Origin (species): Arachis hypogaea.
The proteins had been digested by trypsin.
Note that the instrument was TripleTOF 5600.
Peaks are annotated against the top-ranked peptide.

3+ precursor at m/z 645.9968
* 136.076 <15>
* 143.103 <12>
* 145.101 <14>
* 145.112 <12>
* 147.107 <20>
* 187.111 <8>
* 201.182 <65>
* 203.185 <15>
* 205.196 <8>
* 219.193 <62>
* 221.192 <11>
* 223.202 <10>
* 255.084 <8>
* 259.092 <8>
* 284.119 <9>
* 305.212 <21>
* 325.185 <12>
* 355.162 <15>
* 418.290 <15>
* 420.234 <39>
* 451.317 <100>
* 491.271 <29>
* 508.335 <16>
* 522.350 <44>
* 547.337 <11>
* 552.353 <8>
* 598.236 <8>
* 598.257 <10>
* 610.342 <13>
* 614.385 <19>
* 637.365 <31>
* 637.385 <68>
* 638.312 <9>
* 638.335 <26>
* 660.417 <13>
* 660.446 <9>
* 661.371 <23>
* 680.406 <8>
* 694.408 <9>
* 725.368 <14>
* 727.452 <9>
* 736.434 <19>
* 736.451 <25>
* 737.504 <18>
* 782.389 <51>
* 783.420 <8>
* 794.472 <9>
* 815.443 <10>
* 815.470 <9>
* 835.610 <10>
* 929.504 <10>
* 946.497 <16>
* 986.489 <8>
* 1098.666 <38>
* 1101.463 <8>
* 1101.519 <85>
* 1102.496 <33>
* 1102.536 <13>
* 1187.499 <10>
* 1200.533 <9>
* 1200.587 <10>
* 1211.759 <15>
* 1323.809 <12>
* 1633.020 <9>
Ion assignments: {"y1+ +K[+304.2054]": 451.317, "y2+ +A": 522.350, "y3+ +D": 637.385, "y4+ +V": 736.451, "b1+ +[+304.2054]-D": 420.234, "b2+ +A": 491.271, "b3+ +F": 638.335, "b4+ +S": 725.368, "b5+ +G": 782.389, "b6+ +F": 929.504, "b7+ +G": 986.489, "b8+ +D": 1101.519, "b9+ +V": 1200.587, "a3+": 610.342, "tag ion": 305.212, "b8+ 13C": 1102.536}
Suggested sequence: [+304.2054]-DAFSGFGDVVDAK[+304.2054]
Probability: 0.99
Could also be: none in contention
Theoretical neutral mass: 1935.0199 Da; Precursor mass error: -26.5 ppm; Share of listed intensity explained: 43%; Protein match: RRM domain-containing protein (Ahy_B04g069176, A0A444ZBU5); Taxon: Arachis hypogaea